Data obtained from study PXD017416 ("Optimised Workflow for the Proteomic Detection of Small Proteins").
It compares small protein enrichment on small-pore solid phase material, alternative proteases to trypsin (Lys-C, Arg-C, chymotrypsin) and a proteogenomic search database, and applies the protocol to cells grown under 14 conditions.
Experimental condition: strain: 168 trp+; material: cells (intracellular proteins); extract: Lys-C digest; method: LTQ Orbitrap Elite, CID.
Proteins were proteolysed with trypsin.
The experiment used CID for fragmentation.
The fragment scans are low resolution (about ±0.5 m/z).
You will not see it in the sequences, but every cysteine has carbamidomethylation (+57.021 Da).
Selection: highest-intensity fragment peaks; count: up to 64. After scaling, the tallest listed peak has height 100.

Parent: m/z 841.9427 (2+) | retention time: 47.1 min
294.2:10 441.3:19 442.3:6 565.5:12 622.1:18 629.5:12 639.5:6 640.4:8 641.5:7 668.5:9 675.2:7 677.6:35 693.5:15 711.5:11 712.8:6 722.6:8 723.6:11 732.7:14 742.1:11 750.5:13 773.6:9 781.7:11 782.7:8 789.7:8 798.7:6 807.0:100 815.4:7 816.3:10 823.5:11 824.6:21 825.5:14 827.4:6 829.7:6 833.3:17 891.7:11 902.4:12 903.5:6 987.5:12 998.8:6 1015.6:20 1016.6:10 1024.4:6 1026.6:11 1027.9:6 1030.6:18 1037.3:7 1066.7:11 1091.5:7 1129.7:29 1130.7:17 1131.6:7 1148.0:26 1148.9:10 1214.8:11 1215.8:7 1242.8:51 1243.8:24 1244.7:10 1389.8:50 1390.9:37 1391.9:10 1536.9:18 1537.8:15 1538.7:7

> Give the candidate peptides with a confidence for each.
SLESAEREINIFFK (0.99)

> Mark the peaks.
294.2 = y2 +FK, 441.3 = y3 +F, 668.5 = y5 +NI, 1066.7 = y8 +REI, 677.6 = y11++ +SAE, 742.1 = y12++ +E, 798.7 = y13++ +L, 773.6 = b7, 902.4 = b8 +E, 1015.6 = b9 +I, 1129.7 = b10 +N, 565.5 = b10++, 1242.8 = b11 +I, 622.1 = b11++, 1389.8 = b12 +F, 1536.9 = b13 +F, 833.3 = precursor-H2O++, 442.3 = y3 iso1, 903.5 = b8 iso1, 1016.6 = b9 iso1, 1130.7 = b10 iso1, 1243.8 = b11 iso1, 1390.9 = b12 iso1, 1537.8 = b13 iso1

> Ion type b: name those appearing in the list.
b7, b8, b9, b10, b11, b12 and b13.